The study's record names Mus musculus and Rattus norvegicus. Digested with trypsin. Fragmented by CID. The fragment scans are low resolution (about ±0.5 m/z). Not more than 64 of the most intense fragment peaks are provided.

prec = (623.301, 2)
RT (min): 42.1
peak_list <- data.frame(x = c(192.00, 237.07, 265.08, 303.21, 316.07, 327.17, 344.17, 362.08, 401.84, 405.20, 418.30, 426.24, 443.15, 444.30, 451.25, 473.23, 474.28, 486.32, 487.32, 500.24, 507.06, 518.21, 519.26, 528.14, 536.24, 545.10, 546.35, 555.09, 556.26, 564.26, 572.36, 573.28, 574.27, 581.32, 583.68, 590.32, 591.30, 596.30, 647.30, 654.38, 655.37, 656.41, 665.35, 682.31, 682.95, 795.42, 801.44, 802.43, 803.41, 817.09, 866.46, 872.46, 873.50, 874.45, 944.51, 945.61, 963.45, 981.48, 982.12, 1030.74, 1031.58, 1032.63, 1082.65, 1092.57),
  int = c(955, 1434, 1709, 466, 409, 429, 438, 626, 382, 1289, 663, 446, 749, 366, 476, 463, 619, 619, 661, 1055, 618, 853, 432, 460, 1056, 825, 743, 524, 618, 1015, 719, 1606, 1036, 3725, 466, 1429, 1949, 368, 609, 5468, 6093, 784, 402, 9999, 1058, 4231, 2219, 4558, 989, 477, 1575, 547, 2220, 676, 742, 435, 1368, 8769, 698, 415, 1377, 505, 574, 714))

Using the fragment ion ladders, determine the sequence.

With m/z 623.301 and charge 2+, the precursor has a neutral mass of 1244.587 Da.

y series from the C-terminal end, starting value H2O + H+ (19.018):
y ion 303.21: +284.19 = perhaps F + H, or H + M(+15.99), or K/Q + R (order unknown)
y ion 418.30: +115.09 = D
y ion 581.32: +163.02 = Y
y ion 682.31: +100.99 = T
y ion 795.42: +113.11 = L/I
y ion 866.46: +71.04 = A
y ion 981.48: +115.02 = a mass that would fit D
y ion 1082.65: +101.17 = T
End of the y ladder to MH+: 162.94 = Y

b series, N-terminal end first, starting from the mass of a proton (1.007):
b2 265.08: +264.07 = perhaps T + Y (order unknown)
b ion 451.25: +186.17 = perhaps W, or A + D, or E + G, or S + V (order unknown)
b ion 564.26: +113.01 = L/I

These steps get as far as YT[115.02]ALTYD[284.19], leaving the gaps open. Leu and Ile weigh the same, so both are written L.

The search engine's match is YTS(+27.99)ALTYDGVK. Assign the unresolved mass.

Gap 115.02 -> S(+27.99) (115.027)
Gap 284.19 -> GVK (284.185)
Total: 1244.592 Da calculated, 1244.587 Da from the precursor.

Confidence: 0.90
Peak assignments:
| m/z | ion |
|---|---|
| 237.07 | a2+ |
| 265.08 | b2+ |
| 303.21 | y3+ |
| 362.08 | b3-H2O+ |
| 418.30 | y4+ |
| 451.25 | b4+ |
| 536.24 | a5+ |
| 564.26 | b5+ |
| 581.32 | y5+ |
| 647.30 | b6-H2O+ |
| 682.31 | y6+ |
| 795.42 | y7+ |
| 866.46 | y8+ |
| 963.45 | y9-H2O+ |
| 981.48 | y9+ |
| 1082.65 | y10+ |